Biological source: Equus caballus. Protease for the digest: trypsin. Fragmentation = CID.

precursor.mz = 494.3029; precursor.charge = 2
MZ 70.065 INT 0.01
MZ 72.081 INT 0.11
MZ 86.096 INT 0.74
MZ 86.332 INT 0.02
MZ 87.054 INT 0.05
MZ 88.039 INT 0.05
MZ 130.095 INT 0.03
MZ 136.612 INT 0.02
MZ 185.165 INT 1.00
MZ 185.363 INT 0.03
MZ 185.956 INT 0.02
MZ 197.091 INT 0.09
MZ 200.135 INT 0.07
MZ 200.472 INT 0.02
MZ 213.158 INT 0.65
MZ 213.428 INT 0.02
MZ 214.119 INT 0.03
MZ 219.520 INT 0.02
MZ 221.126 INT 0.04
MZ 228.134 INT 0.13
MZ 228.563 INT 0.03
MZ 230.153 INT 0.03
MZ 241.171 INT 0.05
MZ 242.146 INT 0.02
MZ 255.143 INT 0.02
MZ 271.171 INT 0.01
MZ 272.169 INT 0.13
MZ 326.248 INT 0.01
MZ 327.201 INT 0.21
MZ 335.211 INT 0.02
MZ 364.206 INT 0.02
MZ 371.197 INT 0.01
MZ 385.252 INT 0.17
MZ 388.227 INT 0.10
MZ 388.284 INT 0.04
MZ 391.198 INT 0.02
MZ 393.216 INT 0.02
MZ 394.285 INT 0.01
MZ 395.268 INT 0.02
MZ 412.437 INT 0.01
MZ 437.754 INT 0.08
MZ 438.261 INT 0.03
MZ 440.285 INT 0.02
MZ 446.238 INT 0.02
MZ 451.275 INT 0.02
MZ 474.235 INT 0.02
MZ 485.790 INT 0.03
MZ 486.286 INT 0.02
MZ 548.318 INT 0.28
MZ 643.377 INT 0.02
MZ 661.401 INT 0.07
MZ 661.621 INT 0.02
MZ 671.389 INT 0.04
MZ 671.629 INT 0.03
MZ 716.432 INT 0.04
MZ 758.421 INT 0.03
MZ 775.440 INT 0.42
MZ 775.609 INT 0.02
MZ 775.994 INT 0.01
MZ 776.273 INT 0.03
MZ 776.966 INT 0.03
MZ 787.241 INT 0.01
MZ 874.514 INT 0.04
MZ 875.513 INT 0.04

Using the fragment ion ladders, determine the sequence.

Taking the precursor at m/z 494.3029 with its charge of 2+, we get a neutral mass of 986.591 Da.

The y series is read from the C-terminus and starts from water plus a proton (19.018):
y2 272.169: +253.151 = possibly P + R (order not shown)
y3 385.252: +113.083 = L/I
y4 548.318: +163.066 = Y
y5 661.401: +113.083 = L/I
y6 775.440: +114.039 = N
y7 874.514: +99.074 = V
The whole peptide (MH+) lies 113.08 above the last y ion, matching L/I

b ladder, read from the N-terminal end, beginning with a proton (1.007):
b2 213.158: +212.151 = possibly L/I + V (order not shown)
b3 327.201: +114.043 = N
b4 440.285: +113.084 = L/I
b6 716.432: +276.147 = possibly L/I + Y (order not shown)
Whole peptide (MH+, less water) minus the last b ion: 253.16 = possibly P + R (order not shown)

From these steps alone: LVNLYL<253.151>. Mass does not tell L from I, so L stands for either.

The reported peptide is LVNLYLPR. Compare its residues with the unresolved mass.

Gap 253.151 -> PR (253.154)
Total: 986.591 Da calculated, 986.591 Da from the precursor.

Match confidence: 0.99
Explained peaks: {"70.065": "imm. P", "72.081": "imm. V", "86.096": "imm. L/I", "87.054": "imm. N", "185.165": "a2+", "213.158": "b2+", "214.119": "int. VN", "228.134": "int. NL", "255.143": "y2-NH3+", "272.169": "y2+", "327.201": "b3+", "385.252": "y3+", "388.227": "y6++", "391.198": "int. NLY", "437.754": "y7++", "440.285": "b4+", "485.790": "precursor-NH3++", "548.318": "y4+", "661.401": "y5+", "716.432": "b6+", "758.421": "y6-NH3+", "775.440": "y6+", "874.514": "y7+", "875.513": "y7+ isotope"}